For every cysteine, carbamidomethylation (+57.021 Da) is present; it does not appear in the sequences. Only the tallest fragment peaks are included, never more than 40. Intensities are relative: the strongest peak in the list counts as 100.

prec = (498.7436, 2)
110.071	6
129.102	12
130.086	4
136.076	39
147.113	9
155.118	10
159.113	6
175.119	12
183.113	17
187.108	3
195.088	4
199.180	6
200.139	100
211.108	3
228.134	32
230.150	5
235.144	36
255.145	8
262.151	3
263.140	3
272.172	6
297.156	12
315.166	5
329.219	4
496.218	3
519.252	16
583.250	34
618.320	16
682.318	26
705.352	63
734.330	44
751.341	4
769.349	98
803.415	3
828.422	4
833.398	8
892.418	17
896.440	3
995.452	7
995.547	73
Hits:
* NLSVSM[Oxidation]SSR | 0.99
Modifications: oxidation on M6
Formula: C38H69N13O16S
Monoisotopic mass: 995.4706 Da
Precursor error: +2.1 ppm
Explained intensity: 57%
Backbone bonds with an ion: 6 of 8
Residues whose order the peaks leave open: N1-L2, M6-S7
Ions assigned:
y1+: 175.119
y2+: 262.151
y4+: 496.218
y5+: 583.250
y6+: 682.318
y7+: 769.349
b2+: 228.134
b3+: 315.166
y5-CH4SO+: 519.252
y6-CH4SO+: 618.320
y7-CH4SO+: 705.352
y7-H2O+: 751.341
b2-NH3+: 211.108
b3-H2O+: 297.156
a2+: 200.139
int(SV-CO): 159.113
int(SV): 187.108

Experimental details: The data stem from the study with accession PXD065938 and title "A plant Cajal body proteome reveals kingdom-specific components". The sample is from Nicotiana benthamiana. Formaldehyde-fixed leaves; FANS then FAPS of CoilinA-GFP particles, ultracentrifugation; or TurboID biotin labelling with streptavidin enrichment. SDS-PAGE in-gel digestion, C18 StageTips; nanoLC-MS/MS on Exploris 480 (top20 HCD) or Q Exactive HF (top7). Conditions of this sample: material: leaf nuclear fractions and isolated Cajal bodies; extract: fluorescence-activated sorted nuclei and particles, crosslink reversed; method: label-free, Orbitrap Exploris 480, top20 HCD; pooled peak list. The digesting enzyme was trypsin. Charge deconvolution was applied to those fragments whose charge was readable.